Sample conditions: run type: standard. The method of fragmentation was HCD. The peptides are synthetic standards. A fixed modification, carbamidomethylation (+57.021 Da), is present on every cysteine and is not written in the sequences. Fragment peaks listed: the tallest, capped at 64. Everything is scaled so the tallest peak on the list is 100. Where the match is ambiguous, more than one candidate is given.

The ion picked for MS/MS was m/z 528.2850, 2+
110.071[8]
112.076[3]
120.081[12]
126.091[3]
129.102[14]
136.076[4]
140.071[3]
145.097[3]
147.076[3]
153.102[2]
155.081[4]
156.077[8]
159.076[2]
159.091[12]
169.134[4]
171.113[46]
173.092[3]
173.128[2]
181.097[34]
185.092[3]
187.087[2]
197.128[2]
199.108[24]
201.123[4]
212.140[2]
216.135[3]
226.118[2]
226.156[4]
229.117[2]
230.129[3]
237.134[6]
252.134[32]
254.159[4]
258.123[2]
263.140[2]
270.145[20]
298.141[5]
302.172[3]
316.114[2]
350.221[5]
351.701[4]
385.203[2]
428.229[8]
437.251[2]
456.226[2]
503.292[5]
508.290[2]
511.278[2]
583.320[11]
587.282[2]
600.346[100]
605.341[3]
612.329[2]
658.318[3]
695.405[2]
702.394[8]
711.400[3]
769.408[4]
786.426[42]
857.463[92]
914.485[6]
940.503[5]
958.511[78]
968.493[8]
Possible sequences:
#1 PTAWPRLSAG: 0.99
PTMs: none
Calculated mass: 1054.5560 Da
Precursor mass error: -0.5 ppm
Peak identities:
- int TA-CO, 145.10
- y2, 147.08
- int TA-H2O, 155.08
- int SA, 159.08
- immonium W, 159.09
- a2, 171.11
- int TA, 173.09
- int LS-CO, 173.13
- b2-H2O, 181.10
- b2, 199.11
- int LS, 201.12
- int AW-CO, 230.13
- b3-H2O, 252.13
- int PR, 254.16
- int AW, 258.12
- b3, 270.15
- y7-NH3^2, 385.20
- a4, 428.23
- b4, 456.23
- y5, 503.29
- int AWPR, 511.28
- y6-NH3, 583.32
- y6, 600.35
- y7, 786.43
- y8, 857.46
- y9-H2O, 940.50
- y9, 958.51